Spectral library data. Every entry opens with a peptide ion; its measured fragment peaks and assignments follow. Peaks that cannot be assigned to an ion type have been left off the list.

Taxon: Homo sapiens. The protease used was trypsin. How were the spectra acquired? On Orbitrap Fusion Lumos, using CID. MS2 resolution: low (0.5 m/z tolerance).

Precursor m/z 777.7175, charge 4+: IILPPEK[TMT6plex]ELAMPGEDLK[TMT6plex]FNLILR
- 575.46,"12" b8++
- 623.50,"14" y8++
- 631.99,"8" b9++
- 681.13,"3" y9++
- 732.98,"5" b11++
- 822.63,"100" y12++
- 888.12,"34" y13++
- 923.58,"38" y14++
- 932.09,"3" b15++
- 1044.68,"22" y16++
Confidence: 0.99